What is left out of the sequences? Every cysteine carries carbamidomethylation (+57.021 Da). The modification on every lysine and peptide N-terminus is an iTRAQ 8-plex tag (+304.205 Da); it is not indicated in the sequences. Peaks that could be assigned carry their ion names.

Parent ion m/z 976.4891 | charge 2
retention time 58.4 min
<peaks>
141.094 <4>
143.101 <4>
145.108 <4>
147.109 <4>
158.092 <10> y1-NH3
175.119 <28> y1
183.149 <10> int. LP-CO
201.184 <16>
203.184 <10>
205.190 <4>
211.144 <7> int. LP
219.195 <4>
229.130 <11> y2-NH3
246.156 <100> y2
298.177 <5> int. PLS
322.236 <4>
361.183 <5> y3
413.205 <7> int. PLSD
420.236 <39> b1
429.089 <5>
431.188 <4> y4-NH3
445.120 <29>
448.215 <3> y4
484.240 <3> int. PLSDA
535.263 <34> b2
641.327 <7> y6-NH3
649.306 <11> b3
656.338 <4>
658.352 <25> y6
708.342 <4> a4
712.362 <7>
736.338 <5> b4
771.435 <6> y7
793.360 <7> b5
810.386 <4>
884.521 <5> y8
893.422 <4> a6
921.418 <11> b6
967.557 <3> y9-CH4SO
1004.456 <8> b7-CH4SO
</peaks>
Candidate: DDNSGQM(+15.99)LLPLSDAR (firm)
PTMs: oxidation on M7; Formula: C73[13C]7H134N23[15N]O30S; Theoretical neutral mass: 1950.9624 Da; Cleavages seen: 13 of 14; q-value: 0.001; Measured neutral mass: 1950.964 Da; Stretches of unproven order: P10-L11

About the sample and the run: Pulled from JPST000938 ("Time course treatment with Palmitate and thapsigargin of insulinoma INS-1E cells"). This sample is of Rattus rattus origin. Sample conditions: material: INS-1E insulinoma cells; strain: INS-1E. Digestion was done with trypsin. Instrument: LTQ Orbitrap Velos (fragmentation by HCD).